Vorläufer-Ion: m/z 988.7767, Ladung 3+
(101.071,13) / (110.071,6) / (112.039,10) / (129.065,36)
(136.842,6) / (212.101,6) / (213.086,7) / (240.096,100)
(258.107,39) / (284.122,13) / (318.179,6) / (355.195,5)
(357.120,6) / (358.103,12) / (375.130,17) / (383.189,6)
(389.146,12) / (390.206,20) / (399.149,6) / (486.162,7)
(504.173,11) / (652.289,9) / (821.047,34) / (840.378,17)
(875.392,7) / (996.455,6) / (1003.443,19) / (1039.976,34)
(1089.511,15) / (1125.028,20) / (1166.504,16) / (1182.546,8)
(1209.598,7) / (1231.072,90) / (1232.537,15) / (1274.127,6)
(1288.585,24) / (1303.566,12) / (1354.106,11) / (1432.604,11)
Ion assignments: immonium Q at 101.071; immonium H at 110.071; int(DP) at 213.086; b2-H2O at 240.096; b2 at 258.107; int(PDA) at 284.122; int(AFV) at 318.179; int(QMD) at 375.130; int(PDAV) at 383.189; b3 at 389.146; y3 at 390.206; int(DPDA) at 399.149; b4-H2O at 486.162; b4 at 504.173; y10(2+) at 652.289; y7 at 840.378; y14(2+) at 875.392; y15(2+) at 996.455; y8 at 1003.443; y16(2+) at 1039.976; y17(2+) at 1089.511; y18(2+) at 1125.028; y9 at 1166.504; y19(2+) at 1182.546; y20(2+) at 1231.072; y21(2+) at 1288.585; y10 at 1303.566; y22(2+) at 1354.106; y11 at 1432.604
Candidates, best first:
1. [+42.0106]-SQMDPDAVSK[+114.0429]AFVEHYYSTFDTNR	99%
PTMs: acetylation on the N-terminus and a diglycine remnant of ubiquitin on K10
Monoisotopic mass: 2963.3032 Da
Intensity explained: 80%
Bonds covered: 15 of 23
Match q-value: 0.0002
Source protein: Nuclear transport factor 2B (NTF2B, Q9C7F5)
Residues: 2-25
Organism: Arabidopsis thaliana
Observed mass: 2963.308 Da

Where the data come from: Taxon: Arabidopsis thaliana. Sample conditions: material: seedling; treatment: dexamethasone (DEX); dose: 10 uM; time: 6 h; medium: Murashige and Skoog medium; extract: ubiquitin remnant (K-ε-GG) peptide immunoprecipitation. Digestion protease: trypsin. Measured on Q Exactive Plus (HCD).